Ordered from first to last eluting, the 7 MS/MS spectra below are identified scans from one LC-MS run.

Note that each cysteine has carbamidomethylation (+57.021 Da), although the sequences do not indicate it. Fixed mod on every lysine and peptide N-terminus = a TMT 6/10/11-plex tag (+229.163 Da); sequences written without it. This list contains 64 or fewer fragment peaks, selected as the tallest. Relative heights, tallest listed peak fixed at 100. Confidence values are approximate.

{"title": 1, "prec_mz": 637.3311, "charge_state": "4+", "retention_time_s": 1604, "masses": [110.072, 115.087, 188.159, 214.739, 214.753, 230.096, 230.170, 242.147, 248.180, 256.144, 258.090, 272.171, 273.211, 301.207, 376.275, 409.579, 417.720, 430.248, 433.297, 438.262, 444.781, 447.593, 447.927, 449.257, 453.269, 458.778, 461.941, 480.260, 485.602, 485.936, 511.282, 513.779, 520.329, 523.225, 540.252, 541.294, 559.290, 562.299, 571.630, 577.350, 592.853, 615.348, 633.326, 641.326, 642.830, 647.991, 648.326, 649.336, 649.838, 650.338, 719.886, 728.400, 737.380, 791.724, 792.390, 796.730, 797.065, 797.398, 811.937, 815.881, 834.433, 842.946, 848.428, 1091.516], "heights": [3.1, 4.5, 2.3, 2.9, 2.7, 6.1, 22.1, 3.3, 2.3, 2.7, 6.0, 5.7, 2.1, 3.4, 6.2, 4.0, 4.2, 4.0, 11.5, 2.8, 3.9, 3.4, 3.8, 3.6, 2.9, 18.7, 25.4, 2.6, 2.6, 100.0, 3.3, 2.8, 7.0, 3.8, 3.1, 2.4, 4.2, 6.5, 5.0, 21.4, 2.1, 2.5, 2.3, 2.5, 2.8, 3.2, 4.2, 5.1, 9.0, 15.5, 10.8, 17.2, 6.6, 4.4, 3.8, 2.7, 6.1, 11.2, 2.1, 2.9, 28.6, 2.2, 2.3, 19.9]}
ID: AEEKPGRNDPCPCGSGK
Posterior probability: 0.99
Modified residues: only the fixed ones | Mass error: -1.3 ppm | Bonds covered: 13 of 16 | Order not fixed by the main ion series: P5-R7, P10-C11
Fragment ions: 485.936 -> b9 3+, 834.433 -> y6, 230.170 -> intact tag, 577.350 -> y4, 1091.516 -> y8, 458.778 -> b4 2+, 728.400 -> b9 2+, 433.297 -> y2, 719.886 -> b9-NH3 2+, 520.329 -> y3, 737.380 -> y5, 376.275 -> y1, 230.096 -> internal-PC-CO, 258.090 -> internal-PC, 571.630 -> b11 3+, 559.290 -> b3, 417.720 -> y6 2+, 409.579 -> b7 3+, 430.248 -> b2, 447.927 -> b8 3+ 13C, 301.207 -> b1, 447.593 -> b8 3+, 540.252 -> internal-PGRND, 815.881 -> y13 2+, 848.428 -> b11-NH3 2+, 273.211 -> a1

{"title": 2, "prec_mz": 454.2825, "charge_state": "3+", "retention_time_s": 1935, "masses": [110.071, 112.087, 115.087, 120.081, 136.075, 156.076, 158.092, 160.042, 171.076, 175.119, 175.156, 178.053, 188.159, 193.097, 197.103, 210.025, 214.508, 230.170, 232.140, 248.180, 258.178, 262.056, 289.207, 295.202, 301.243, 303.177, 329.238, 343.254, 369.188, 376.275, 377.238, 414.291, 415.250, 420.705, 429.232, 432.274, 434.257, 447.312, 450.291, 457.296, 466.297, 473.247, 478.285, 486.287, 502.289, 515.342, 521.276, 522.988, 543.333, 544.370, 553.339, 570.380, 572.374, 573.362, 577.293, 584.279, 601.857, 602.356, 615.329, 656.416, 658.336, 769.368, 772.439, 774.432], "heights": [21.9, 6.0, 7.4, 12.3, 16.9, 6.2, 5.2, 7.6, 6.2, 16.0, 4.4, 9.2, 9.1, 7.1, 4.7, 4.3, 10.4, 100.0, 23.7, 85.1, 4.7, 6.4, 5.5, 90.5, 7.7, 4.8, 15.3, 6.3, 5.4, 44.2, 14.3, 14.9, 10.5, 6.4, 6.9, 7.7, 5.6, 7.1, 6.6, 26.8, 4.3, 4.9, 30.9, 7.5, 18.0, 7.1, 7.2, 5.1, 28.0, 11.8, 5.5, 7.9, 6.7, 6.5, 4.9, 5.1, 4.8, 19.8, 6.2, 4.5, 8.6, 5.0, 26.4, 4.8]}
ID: VQLSDGRK
Posterior probability: 0.90
Modified residues: only the fixed ones | Mass error: +1.2 ppm | Bonds covered: 5 of 7 | Order not fixed by the main ion series: S4-D5, G6-R7
Fragment ions: 230.170 -> intact tag, 295.202 -> y3 2+, 376.275 -> y1, 457.296 -> b2, 772.439 -> b5, 329.238 -> b1, 570.380 -> b3, 301.243 -> a1, 572.374 -> y3-NH3, 112.087 -> imm. R-NH3, 774.432 -> y5-NH3, 258.178 -> y2-NH3 2+

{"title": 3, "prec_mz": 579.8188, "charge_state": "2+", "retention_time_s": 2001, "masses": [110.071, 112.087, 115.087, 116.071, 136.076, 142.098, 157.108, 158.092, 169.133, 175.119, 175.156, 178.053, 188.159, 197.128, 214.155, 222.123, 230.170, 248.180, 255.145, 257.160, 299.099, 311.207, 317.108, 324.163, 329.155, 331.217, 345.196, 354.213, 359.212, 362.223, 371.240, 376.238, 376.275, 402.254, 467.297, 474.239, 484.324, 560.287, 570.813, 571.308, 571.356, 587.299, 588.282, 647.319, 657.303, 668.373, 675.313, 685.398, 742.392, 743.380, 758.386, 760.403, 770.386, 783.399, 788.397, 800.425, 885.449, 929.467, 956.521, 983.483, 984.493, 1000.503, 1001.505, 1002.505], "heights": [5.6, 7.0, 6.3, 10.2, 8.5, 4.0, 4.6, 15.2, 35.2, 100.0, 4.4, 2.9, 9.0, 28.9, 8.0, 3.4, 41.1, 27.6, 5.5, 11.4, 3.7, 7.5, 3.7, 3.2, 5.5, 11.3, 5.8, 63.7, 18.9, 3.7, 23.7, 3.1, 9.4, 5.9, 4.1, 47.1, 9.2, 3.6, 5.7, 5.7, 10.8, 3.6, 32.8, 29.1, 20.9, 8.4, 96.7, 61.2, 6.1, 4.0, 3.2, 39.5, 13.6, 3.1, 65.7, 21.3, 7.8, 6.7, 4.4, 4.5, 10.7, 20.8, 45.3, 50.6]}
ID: EDNSLPVR
Posterior probability: 0.99
Modified residues: only the fixed ones | Mass error: -1.1 ppm | Bonds covered: 7 of 7 | Order not fixed by the main ion series: none
Fragment ions: 175.119 -> y1, 675.313 -> b4, 788.397 -> b5, 354.213 -> y3-NH3, 685.398 -> y6, 474.239 -> b2, 230.170 -> intact tag, 760.403 -> a5, 169.133 -> internal-PV-CO, 588.282 -> b3, 647.319 -> a4, 197.128 -> internal-PV, 371.240 -> y3, 800.425 -> y7, 657.303 -> b4-H2O, 359.212 -> b1, 158.092 -> y1-NH3, 770.386 -> b5-H2O, 257.160 -> y2-NH3, 331.217 -> a1, 571.356 -> y5, 484.324 -> y4, 668.373 -> y6-NH3, 885.449 -> b6, 112.087 -> imm. R-NH3, 571.308 -> precursor-NH3 2+, 570.813 -> precursor-H2O 2+, 157.108 -> y1-H2O, 467.297 -> y4-NH3, 299.099 -> internal-DNS-H2O, 317.108 -> internal-DNS, 560.287 -> a3, 783.399 -> y7-NH3

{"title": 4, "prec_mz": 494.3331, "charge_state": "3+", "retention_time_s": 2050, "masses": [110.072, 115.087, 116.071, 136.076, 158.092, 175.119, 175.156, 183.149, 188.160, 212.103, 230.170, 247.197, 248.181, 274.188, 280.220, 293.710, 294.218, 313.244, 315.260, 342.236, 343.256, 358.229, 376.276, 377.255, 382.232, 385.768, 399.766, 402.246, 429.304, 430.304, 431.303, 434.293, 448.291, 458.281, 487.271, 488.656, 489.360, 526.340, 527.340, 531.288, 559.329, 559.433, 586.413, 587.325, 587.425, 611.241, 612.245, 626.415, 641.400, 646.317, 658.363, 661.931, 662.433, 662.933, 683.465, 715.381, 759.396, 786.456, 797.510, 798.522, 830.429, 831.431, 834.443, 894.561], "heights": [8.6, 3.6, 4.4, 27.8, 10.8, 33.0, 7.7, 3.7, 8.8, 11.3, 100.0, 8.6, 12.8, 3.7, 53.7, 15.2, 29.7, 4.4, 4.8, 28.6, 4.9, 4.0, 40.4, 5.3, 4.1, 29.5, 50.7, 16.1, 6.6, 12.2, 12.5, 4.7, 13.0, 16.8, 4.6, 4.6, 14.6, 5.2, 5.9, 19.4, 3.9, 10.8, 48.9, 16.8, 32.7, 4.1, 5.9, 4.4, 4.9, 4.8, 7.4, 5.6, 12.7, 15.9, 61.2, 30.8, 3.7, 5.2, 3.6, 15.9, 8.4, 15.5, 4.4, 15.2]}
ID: KPNPPIK
Posterior probability: 0.99
Modified residues: only the fixed ones | Mass error: +2.0 ppm | Bonds covered: 6 of 6 | Order not fixed by the main ion series: none
Fragment ions: 230.170 -> intact tag, 683.465 -> y4, 399.766 -> b3 2+, 586.413 -> y3, 376.276 -> y1, 587.425 -> b1, 294.218 -> b1 2+, 342.236 -> y4 2+, 798.522 -> b3, 894.561 -> y6, 293.710 -> y3 2+, 489.360 -> y2, 448.291 -> b4 2+, 559.433 -> a1, 488.656 -> precursor-NH3 3+, 797.510 -> y5

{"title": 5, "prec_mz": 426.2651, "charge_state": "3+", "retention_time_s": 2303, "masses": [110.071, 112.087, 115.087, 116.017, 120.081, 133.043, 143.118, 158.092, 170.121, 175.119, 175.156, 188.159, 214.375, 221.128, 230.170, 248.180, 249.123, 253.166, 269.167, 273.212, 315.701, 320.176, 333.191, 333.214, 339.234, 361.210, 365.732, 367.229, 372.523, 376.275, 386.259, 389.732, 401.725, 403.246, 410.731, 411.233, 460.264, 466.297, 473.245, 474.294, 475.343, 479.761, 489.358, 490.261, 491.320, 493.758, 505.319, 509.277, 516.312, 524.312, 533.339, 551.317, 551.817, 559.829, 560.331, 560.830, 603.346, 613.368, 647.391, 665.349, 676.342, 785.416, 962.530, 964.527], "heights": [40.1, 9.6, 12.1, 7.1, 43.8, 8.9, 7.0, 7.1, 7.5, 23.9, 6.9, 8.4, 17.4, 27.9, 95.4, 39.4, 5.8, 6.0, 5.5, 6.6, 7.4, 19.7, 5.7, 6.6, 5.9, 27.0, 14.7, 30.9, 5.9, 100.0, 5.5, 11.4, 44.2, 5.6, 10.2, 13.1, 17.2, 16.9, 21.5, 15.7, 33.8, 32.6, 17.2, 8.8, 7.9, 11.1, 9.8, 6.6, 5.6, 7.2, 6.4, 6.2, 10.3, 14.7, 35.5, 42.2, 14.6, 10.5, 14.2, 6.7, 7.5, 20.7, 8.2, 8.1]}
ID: MLRGDVK
Posterior probability: 0.95
Modified residues: only the fixed ones | Mass error: -0.3 ppm | Bonds covered: 5 of 6 | Order not fixed by the main ion series: G4-D5
Fragment ions: 376.275 -> y1, 230.170 -> intact tag, 401.725 -> b5 2+, 475.343 -> y2, 361.210 -> b1, 785.416 -> b5-NH3, 474.294 -> b2, 647.391 -> y4, 613.368 -> b3-NH3, 112.087 -> imm. R-NH3, 315.701 -> b3 2+, 333.214 -> a1

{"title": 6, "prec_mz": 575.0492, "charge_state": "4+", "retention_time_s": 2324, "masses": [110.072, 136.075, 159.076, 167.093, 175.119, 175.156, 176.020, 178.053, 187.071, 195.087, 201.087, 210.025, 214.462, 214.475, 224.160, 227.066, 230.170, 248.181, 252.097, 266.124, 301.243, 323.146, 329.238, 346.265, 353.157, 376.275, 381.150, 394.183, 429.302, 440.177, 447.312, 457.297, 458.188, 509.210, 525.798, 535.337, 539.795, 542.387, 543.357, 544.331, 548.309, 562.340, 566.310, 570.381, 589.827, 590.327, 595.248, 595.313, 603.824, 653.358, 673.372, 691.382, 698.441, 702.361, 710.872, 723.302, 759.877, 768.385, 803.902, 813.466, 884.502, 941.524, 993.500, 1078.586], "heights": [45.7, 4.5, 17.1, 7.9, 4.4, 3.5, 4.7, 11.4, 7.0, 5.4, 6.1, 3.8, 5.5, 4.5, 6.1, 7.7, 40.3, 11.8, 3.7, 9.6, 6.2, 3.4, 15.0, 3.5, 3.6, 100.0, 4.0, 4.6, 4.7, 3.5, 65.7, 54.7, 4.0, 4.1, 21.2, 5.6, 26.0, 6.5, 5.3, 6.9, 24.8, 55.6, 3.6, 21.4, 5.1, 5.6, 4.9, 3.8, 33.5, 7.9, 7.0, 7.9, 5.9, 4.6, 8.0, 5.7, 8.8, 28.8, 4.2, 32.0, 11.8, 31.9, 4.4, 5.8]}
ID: VQIQDAGHQVDDAEDAK
Posterior probability: 0.99
Modified residues: only the fixed ones | Mass error: -1.0 ppm | Bonds covered: 16 of 16 | Order not fixed by the main ion series: none
Fragment ions: 376.275 -> y1, 447.312 -> y2, 562.340 -> y3, 457.297 -> b2, 110.072 -> imm. H, 230.170 -> intact tag, 603.824 -> b9 2+, 813.466 -> b5, 941.524 -> b7, 768.385 -> b12 2+, 539.795 -> b8 2+, 570.381 -> b3, 159.076 -> internal-DA-CO, 329.238 -> b1, 884.502 -> b6, 266.124 -> internal-HQ, 759.877 -> b12-NH3 2+, 710.872 -> b11 2+, 691.382 -> y4, 653.358 -> b10 2+, 167.093 -> internal-GH-CO, 673.372 -> y4-H2O, 187.071 -> internal-DA, 544.331 -> y3-H2O, 542.387 -> a3, 301.243 -> a1, 201.087 -> internal-AE, 224.160 -> y2 2+, 698.441 -> b4, 1078.586 -> b8, 195.087 -> internal-GH, 429.302 -> a2, 394.183 -> internal-AGHQ, 702.361 -> b11-NH3 2+, 803.902 -> b13 2+, 381.150 -> internal-DAGH, 458.188 -> internal-QVDD, 595.313 -> b9-NH3 2+, 323.146 -> internal-GHQ

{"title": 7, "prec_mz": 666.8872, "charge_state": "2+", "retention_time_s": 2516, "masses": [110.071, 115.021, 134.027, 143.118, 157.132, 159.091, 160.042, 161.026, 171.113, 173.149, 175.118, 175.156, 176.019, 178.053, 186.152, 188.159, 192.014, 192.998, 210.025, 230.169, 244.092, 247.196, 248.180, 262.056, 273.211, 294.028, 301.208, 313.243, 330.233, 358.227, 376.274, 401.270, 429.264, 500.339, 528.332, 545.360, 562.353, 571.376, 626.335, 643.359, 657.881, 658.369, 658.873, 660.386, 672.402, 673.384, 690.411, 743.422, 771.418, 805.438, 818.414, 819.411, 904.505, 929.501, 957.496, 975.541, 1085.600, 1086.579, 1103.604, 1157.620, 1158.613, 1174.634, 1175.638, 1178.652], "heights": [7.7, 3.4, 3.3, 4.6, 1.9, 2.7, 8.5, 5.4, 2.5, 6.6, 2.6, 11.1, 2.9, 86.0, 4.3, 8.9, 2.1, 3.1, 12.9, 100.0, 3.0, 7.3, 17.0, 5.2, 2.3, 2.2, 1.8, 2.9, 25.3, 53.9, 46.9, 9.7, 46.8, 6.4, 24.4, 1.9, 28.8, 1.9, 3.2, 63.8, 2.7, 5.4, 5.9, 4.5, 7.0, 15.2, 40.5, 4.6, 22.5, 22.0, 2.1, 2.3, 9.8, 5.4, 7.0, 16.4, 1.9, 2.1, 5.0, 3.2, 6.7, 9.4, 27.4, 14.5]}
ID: QAVDQWK
Posterior probability: 0.99
Modified residues: only the fixed ones | Mass error: -0.4 ppm | Bonds covered: 6 of 6 | Order not fixed by the main ion series: none
Fragment ions: 230.169 -> intact tag, 643.359 -> b4, 358.227 -> b1, 376.274 -> y1, 429.264 -> b2, 690.411 -> y3, 562.353 -> y2, 330.233 -> a1, 528.332 -> b3, 771.418 -> b5, 805.438 -> y4, 975.541 -> y6, 673.384 -> y3-NH3, 904.505 -> y5, 401.270 -> a2, 672.402 -> y3-H2O, 957.496 -> b6, 500.339 -> a3, 658.873 -> precursor-NH3 2+ 13C, 929.501 -> a6, 658.369 -> precursor-NH3 2+, 743.422 -> a5, 143.118 -> internal-AV-CO, 626.335 -> b4-NH3, 244.092 -> internal-DQ, 657.881 -> precursor-H2O 2+, 159.091 -> imm. W, 171.113 -> internal-AV

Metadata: Protein digestion was performed with trypsin.